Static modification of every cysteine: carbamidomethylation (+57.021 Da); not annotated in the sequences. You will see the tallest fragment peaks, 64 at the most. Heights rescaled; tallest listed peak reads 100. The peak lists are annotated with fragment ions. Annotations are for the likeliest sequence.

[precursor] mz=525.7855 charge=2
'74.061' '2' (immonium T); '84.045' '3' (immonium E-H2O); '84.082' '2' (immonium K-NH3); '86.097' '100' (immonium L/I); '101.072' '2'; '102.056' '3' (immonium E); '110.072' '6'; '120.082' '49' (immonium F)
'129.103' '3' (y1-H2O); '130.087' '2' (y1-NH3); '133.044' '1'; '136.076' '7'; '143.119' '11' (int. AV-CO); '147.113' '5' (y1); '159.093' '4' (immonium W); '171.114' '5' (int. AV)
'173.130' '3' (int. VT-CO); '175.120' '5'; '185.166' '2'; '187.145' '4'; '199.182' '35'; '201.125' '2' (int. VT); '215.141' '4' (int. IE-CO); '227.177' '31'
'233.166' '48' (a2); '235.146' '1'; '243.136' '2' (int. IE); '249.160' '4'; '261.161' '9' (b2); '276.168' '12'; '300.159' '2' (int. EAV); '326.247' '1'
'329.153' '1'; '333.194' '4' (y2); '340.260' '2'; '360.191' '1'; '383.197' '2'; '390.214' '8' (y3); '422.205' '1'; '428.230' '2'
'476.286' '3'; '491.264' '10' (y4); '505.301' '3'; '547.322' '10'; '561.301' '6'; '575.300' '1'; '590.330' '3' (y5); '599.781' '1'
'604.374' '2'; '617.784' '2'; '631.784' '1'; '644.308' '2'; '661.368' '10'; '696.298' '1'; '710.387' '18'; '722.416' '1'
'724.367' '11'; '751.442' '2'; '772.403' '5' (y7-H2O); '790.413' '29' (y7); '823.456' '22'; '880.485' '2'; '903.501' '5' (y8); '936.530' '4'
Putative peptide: FIEAVTGWK
Assignment confidence: almost certain
Close rivals: none
Modified residues: none
Chemical formula: C51H75N11O13
Monoisotopic mass: 1049.5546 Da
Precursor mass error: +1.8 ppm
Intensity explained: 59%
Backbone bonds with an ion: 7 of 8
From protein: Angiotensinogen (AGT, F6W4R2)
Protein positions: 270-278
Taxon: Equus caballus
Neutral mass: 1049.556 Da

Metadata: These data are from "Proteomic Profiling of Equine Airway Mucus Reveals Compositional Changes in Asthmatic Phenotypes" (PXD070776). Sample origin: Equus caballus. The sample: material: airway mucus from bronchoalveolar lavage fluid; extract: Alcian Blue precipitated mucus pellet, FASP tryptic digest. The digestion used trypsin. The measurements used Q Exactive HF as the mass spectrometer and HCD for fragmentation.